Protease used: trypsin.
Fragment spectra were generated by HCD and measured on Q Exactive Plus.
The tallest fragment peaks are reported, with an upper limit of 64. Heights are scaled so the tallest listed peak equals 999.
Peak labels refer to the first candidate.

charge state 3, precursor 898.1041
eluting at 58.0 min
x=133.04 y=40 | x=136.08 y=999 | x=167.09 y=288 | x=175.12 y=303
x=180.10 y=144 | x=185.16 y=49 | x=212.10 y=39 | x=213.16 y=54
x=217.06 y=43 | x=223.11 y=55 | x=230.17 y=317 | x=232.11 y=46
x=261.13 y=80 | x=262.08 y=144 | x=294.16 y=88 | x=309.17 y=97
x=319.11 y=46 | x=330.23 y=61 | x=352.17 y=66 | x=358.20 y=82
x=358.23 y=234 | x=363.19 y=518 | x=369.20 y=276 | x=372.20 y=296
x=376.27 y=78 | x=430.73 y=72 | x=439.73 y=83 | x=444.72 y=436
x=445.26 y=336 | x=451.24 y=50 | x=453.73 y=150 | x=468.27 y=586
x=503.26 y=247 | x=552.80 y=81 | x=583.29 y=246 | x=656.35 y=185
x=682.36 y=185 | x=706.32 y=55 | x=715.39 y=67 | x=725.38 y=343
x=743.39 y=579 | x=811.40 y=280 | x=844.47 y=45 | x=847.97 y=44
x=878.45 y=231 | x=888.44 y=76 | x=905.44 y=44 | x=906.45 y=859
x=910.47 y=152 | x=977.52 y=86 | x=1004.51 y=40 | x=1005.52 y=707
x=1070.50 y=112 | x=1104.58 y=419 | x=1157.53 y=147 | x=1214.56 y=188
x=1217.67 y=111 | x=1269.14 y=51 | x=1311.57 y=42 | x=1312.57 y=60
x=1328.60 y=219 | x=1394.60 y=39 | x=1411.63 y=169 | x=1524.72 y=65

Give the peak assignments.
y1 +R 175.12 | y2 +H[Carbamidomethyl] 369.20 | y3 +V 468.27 | y4 +D 583.29 | y5 +V 682.36 | y6 +E 811.40 | y7 +V 910.47 | y8 +C[Carbamidomethyl] 1070.50 | y9 +S 1157.53 | y10 +G 1214.56 | y11 +N 1328.60 | b1 +[TMT6plex]-Q 358.23 | b2 +S 445.26 | b4 +PN 656.35 | b5 +S 743.39 | b6 +Y 906.45 | b7 +V 1005.52 | b8 +V 1104.58 | b9 +I 1217.67 | y2-NH3 352.17 | y3-NH3 451.24 | y11-NH3 1311.57 | y12-CH4SO 1411.63 | y13-CH4SO 1524.72 | b5-H2O 725.38 | b6-H2O 888.44 | a1 330.23 | a5 715.39 | a6 878.45 | a7 977.52 | internal VI-CO 185.16 | internal PN 212.10 | internal VI 213.16 | internal IM[Oxidation] 261.13 | internal M[Oxidation]N 262.08 | internal VH[Carbamidomethyl] 294.16 | internal M[Oxidation]NG 319.11 | Imm-C(cam) 133.04 | Imm-Y 136.08 | cleaved tag 230.17 | y11-NH3 M+1 1312.57

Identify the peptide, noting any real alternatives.
1. [TMT6plex]-QSPNSYVVIM[Oxidation]NGSC[Carbamidomethyl]VEVDVH[Carbamidomethyl]R	probable

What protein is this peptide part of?
Acetyl-CoA carboxylase 1 (Acaca, Q5SWU9), residues 687 to 707.

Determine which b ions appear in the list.
b1, b2, b4, b5, b6, b7, b8 and b9.